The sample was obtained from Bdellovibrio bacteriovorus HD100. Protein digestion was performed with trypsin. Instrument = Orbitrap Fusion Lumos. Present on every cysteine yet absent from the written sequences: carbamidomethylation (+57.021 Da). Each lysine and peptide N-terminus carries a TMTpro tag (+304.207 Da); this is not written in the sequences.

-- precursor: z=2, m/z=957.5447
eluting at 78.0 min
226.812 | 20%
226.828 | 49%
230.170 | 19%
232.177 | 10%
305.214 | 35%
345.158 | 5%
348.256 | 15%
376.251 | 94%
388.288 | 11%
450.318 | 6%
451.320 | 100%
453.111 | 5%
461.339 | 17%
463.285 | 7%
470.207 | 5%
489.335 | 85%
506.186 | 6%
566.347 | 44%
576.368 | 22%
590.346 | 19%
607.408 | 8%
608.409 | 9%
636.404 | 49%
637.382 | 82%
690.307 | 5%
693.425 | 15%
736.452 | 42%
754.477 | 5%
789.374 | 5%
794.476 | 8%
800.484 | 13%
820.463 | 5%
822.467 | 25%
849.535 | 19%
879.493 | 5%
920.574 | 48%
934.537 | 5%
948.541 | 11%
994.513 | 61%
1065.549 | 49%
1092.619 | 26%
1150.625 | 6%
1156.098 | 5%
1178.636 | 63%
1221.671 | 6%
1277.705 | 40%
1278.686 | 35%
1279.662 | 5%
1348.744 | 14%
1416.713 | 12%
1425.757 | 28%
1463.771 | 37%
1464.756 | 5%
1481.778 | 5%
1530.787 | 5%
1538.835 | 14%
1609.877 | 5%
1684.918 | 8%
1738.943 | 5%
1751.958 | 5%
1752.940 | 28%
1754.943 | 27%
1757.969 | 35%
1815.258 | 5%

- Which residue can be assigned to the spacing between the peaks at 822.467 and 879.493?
  The interval measures 57.026 and matches glycine (G), residue mass 57.021.

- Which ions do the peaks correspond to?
  451.320  y1 +K
566.347  y2 +D
637.382  y3 +A
736.452  y4 +V
849.535  y5 +L
920.574  y6 +A
1092.619  y8 +GD
1221.671  y9 +E
1278.686  y10 +G
1425.757  y11 +F
1538.835  y12 +I
376.251  b1 +A
489.335  b2 +I
636.404  b3 +F
693.425  b4 +G
822.467  b5 +E
879.493  b6 +G
994.513  b7 +D
1065.549  b8 +A
1178.636  b9 +L
1277.705  b10 +V
1348.744  b11 +A
1463.771  b12 +D
348.256  a1
461.339  a2
608.409  a3
794.476  a5
948.541  p-18^2
305.214  intact tag

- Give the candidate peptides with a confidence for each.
  AIFGEGDALVADK
Assignment confidence: 99%
Not ruled out: none

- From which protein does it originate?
  Triosephosphate isomerase (tpiA, Q6MP18), residues 98 to 110.

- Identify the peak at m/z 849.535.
  m/z 849.535 is identified as y5, representing the last 5 residues (LVADK), charge 1+.